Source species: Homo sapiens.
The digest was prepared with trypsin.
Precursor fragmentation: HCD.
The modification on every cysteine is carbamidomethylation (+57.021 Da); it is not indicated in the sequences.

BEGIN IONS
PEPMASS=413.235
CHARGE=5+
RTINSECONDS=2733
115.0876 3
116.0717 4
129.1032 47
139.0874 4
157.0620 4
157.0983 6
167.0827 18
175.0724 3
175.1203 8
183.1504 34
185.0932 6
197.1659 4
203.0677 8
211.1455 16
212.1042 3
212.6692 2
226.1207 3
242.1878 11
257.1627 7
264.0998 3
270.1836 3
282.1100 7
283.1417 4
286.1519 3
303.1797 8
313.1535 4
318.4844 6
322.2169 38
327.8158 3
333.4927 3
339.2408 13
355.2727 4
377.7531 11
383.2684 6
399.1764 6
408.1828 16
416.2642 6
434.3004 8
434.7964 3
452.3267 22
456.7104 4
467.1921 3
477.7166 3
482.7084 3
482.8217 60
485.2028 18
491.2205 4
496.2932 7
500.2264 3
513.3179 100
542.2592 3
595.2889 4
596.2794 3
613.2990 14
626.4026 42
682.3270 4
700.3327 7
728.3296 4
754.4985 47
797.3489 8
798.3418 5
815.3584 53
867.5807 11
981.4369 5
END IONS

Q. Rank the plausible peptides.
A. SDKPNASDPSVPLKIPLQR (confidence 99%)

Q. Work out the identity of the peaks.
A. int(PS-28) = 157.0983; int(PS-18) = 167.0827; a2 = 175.0724; y1 = 175.1203; int(PL-28) = 183.1504; int(PS) = 185.0932; b2 = 203.0677; int(PL) = 211.1455; int(PN) = 212.1042; int(LK) = 242.1878; y4^2 = 257.1627; int(PNA) = 283.1417; y2-17 = 286.1519; y2 = 303.1797; b3-18 = 313.1535; y8^3 = 322.2169; int(PLK) = 339.2408; int(LKI) = 355.2727; y6^2 = 377.7531; b8-18^2 = 399.1764; b8^2 = 408.1828; y3 = 416.2642; y7^2 = 434.3004; int(PLKI) = 452.3267; b9^2 = 456.7104; y8^2 = 482.8217; int(PNASD) = 485.2028; b10-18^2 = 491.2205; y4-17 = 496.2932; b10^2 = 500.2264; y4 = 513.3179; b5 = 542.2592; b6-18 = 595.2889; b6 = 613.2990; y5 = 626.4026; b7-18 = 682.3270; b7 = 700.3327; y6 = 754.4985; b8-18 = 797.3489; b8 = 815.3584; y7 = 867.5807; b10-18 = 981.4369

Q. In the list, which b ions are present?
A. b2, b5, b6, b7, b8, b9 and b10.

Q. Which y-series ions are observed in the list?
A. y1, y2, y3, y4, y5, y6, y7 and y8.